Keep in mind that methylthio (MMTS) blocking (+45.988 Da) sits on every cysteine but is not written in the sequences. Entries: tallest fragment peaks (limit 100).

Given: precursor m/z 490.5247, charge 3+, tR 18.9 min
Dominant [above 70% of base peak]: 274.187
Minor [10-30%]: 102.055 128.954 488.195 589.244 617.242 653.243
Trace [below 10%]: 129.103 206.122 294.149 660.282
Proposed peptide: KDEDEEADEDM[+15.9949]K (confidence 90%)
Calculated monoisotopic mass: 1468.5511 Da
Precursor mass error: +0.8 ppm
Bonds covered: 4 of 11
Source protein: Proteasome subunit alpha type-3 (PRE9, P23638)
Residues: 247-258
Residues the ladder does not order: K1-D4, E6-A7, D8-D10, M11-K12
Ions assigned:
294.149  y2
653.243  y5
488.195  b4
617.242  b5
129.103  y1-H2O
660.282  y6-CH4SO
589.244  a5
102.055  imm E

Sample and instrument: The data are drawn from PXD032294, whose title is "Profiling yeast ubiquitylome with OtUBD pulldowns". Organism of origin: Saccharomyces cerevisiae. Conditions of this sample: material: whole cell lysate, affinity pulldown eluate; medium: YPD; time: mid-exponential phase. Enzyme used for proteolysis: trypsin. MS instrument: Q Exactive.